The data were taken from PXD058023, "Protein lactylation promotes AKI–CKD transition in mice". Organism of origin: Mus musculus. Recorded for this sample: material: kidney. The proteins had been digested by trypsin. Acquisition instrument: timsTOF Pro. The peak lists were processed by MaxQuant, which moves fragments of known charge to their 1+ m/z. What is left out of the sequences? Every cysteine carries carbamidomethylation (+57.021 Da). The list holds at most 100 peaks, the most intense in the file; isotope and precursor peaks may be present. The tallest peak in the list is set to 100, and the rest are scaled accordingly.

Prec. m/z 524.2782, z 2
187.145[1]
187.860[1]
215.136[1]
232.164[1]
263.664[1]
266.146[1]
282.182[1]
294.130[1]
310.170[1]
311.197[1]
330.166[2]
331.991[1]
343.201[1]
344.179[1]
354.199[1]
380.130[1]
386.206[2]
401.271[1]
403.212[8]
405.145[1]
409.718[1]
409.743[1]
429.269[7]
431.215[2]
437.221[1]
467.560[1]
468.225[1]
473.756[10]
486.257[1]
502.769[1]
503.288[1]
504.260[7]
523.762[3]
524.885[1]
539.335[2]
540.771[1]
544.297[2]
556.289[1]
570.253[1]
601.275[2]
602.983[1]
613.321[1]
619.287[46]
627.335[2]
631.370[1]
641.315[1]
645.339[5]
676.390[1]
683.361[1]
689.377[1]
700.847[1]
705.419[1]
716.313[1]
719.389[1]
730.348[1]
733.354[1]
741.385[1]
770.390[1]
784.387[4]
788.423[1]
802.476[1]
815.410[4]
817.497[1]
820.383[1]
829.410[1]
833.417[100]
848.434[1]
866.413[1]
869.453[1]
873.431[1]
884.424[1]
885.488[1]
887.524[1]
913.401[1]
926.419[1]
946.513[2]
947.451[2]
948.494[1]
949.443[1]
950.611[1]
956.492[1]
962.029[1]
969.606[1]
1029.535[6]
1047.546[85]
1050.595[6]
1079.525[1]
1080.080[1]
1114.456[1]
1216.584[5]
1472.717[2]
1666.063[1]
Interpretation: TLK[+86.0368]DTPMR
Certainty: 90%
Mods: hydroxyisobutyrylation on K3
Elemental formula: C44H78N12O15S
Theoretical neutral mass: 1046.5430 Da
Share of listed intensity explained: 79%
Backbone bonds with an ion: 6 of 7
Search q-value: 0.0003
Fragment assignments: 403.212 = y3; 504.260 = y4; 619.287 = y5; 833.417 = y6; 946.513 = y7; 473.756 = y7(2+); 215.136 = b2; 429.269 = b3; 544.297 = b4; 645.339 = b5; 873.431 = b7; 437.221 = b7(2+); 486.257 = y4-18; 601.275 = y5-18; 815.410 = y6-18; 627.335 = b5-18; 187.145 = a2; 401.271 = a3; 1047.546 = precursor; 330.166 = internal K[+86.0368]D; 431.215 = internal K[+86.0368]DT